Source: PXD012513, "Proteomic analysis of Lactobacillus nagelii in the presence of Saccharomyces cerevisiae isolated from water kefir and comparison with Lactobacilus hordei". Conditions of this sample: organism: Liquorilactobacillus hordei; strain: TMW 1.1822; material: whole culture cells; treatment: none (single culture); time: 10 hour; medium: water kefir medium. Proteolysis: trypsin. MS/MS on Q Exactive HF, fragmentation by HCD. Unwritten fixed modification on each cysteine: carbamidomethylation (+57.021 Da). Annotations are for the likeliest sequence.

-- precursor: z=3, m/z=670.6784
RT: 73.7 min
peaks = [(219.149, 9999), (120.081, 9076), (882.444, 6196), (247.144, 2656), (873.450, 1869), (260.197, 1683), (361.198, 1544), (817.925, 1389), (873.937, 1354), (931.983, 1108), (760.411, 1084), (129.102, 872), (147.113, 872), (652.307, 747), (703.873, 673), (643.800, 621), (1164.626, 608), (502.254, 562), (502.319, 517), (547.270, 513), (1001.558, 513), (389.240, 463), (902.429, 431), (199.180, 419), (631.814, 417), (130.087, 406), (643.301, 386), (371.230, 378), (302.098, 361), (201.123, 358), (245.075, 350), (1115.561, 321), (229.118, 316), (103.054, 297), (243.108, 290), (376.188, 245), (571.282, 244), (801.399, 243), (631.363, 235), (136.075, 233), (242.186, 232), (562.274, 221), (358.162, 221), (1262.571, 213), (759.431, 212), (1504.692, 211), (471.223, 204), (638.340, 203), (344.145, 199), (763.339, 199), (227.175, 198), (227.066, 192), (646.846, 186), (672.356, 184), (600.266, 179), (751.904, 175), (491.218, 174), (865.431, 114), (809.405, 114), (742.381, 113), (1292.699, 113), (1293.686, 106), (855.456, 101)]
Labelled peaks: 120.081 F immonium, 129.102 y1-H2O, 130.087 y1-NH3, 136.075 Y immonium, 147.113 y1, 201.123 internal VE-CO, 219.149 a2, 227.066 internal ED-H2O, 229.118 internal VE, 242.186 y2-H2O, 243.108 internal NQ, 245.075 internal ED, 247.144 b2, 260.197 y2, 344.145 internal VED, 358.162 internal EDL, 371.230 y3-H2O, 376.188 b3, 389.240 y3, 471.223 internal DLNQ, 491.218 b4, 502.319 y4, 631.363 y5, 638.340 y10-NH3^2, 646.846 y10^2, 703.873 y11^2, 751.904 y12-NH3^2, 759.431 y6, 760.411 y12^2, 809.405 y13-NH3^2, 817.925 y13^2, 855.456 y7-H2O, 873.450 y14-H2O^2, 873.937 y14-NH3^2, 882.444 y14^2, 931.983 y15^2, 1001.558 y8, 1164.626 y9, 1292.699 y10
Hits:
1. FVEDLNQYKNQELELK (99%)
Mass error: +1.4 ppm
From protein: 30S ribosomal protein S1 (BSQ49_06375, A0A3S6QPJ1)
Taxon: Liquorilactobacillus hordei
Observed mass: 2009.013 Da
Probable second peptide in the scan: LLSNLEGIPEEK (2+), giving 227.175 b2, 502.254 y4, 672.356 y6, 801.399 y7, 1115.561 y10